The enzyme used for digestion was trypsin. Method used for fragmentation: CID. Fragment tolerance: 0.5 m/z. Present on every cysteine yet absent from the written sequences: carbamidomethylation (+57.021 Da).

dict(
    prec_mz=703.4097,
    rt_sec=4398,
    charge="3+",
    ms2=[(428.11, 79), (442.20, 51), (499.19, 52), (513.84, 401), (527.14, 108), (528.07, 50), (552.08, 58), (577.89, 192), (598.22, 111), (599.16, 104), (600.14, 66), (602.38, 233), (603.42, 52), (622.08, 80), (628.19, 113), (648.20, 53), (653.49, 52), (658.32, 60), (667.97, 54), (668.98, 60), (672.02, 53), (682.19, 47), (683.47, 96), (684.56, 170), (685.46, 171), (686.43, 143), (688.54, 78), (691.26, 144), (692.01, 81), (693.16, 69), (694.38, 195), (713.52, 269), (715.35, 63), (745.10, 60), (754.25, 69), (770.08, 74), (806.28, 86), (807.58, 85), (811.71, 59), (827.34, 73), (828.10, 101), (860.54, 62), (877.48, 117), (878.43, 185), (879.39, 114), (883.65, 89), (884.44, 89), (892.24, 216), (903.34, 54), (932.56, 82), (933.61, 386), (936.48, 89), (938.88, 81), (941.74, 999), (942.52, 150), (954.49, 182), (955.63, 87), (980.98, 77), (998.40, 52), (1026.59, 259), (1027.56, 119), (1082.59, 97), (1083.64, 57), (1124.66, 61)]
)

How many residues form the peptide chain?
19 residues long.

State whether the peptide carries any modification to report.
No reportable modification.

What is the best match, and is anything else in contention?
LLVEDIGTLKPTILCAVPR (confident)

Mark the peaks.
442.20 -> y4, 513.84 -> y9++ or y14+++, 577.89 -> y10++, 602.38 -> y5, 603.42 -> y5 iso1, 628.19 -> y17+++, 683.47 -> b6, 713.52 -> y13++, 715.35 -> y6, 770.08 -> y14++, 827.34 -> y15++, 892.24 -> y16++, 936.48 -> b9-H2O, 941.74 -> y17++, 954.49 -> b9, 955.63 -> b9 iso1, 1026.59 -> y9, 1027.56 -> y9 iso1, 1082.59 -> b10, 1083.64 -> b10 iso1

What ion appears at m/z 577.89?
The ion observed at m/z 577.89 is y10++. It represents the last 10 residues (KPTILCAVPR), charge 2+.